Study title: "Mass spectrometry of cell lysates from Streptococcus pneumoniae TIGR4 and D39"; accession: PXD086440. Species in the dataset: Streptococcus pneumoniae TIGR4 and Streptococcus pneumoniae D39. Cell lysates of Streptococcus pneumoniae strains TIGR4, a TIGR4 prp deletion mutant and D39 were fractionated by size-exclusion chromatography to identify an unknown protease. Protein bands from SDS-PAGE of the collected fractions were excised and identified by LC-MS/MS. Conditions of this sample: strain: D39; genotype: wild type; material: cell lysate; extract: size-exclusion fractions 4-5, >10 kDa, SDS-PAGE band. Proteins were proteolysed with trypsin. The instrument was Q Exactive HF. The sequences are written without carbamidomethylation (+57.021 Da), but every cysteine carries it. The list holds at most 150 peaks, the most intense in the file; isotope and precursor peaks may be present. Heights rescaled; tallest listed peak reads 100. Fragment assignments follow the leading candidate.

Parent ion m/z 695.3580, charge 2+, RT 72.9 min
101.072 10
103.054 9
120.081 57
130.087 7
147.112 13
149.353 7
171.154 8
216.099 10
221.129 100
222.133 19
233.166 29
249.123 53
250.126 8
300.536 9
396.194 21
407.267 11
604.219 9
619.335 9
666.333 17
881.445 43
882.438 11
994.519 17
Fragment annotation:
mz,ion
147.112,y1 +K
407.267,y3 +FI
666.333,y6 +SGD
881.445,y8 +SQ
994.519,y9 +I
249.123,b2 +TF
396.194,b3 +F
130.087,y1-NH3
221.129,a2
216.099,internal-SQ
101.072,Imm-Q
120.081,Imm-F
222.133,a2 isotope
250.126,b2 isotope
Top hit: TFFISQSGDFIK
Match probability: 0.99
Modifications: none
Molecular formula: C66H96N14O19
Explained intensity: 81%
From protein: D-alanine--D-alanine ligase (ddl, Q04J98)
Position in protein: 39-50
Protein's organism: Streptococcus pneumoniae
Order not shown by the fragments: T1-F2, S5-Q6, S7-D9, F10-I11